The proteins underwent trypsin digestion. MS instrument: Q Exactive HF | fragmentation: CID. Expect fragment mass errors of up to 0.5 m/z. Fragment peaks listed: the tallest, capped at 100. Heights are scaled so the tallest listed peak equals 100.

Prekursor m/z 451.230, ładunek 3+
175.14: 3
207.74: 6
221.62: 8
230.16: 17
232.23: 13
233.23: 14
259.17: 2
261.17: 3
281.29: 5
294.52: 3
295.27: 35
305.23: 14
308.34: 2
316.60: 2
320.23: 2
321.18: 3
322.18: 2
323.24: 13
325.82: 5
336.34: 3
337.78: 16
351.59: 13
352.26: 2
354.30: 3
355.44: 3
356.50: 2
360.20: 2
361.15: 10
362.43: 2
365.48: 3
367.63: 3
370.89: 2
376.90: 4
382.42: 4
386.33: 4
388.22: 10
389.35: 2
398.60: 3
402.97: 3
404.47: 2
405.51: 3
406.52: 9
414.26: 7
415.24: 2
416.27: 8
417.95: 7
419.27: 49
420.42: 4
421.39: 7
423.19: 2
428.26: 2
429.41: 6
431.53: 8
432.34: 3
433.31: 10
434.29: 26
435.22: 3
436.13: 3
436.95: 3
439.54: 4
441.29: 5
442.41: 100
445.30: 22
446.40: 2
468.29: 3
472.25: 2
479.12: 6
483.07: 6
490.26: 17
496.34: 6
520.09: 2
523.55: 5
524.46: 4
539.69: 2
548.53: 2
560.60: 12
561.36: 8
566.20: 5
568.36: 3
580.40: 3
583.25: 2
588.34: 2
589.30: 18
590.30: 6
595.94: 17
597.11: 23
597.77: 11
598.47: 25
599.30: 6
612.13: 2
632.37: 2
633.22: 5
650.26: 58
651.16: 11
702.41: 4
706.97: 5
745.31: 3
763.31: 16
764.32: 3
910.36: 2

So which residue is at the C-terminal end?
That is arginine (R).

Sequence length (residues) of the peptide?
8 residues long.

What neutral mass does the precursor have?
1350.668 Da, which is the difference m/z − 1.00728 multiplied by 3.

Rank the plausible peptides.
* [TMTpro]-HFLC[Carbamidomethyl]EEGR (prob. 99%)

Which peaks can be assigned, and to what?
175.14 -> y1, 232.23 -> y2, 295.27 -> b2²⁺, 361.15 -> y3, 414.26 -> a1, 442.41 -> b1, 445.30 -> parent-H2O³⁺, 490.26 -> y4, 560.60 -> b6²⁺, 589.30 -> b2 or b7²⁺, 650.26 -> y5, 651.16 -> y5 iso1, 702.41 -> b3, 763.31 -> y6, 764.32 -> y6 iso1, 910.36 -> y7

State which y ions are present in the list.
y1, y2, y3, y4, y5, y6 and y7.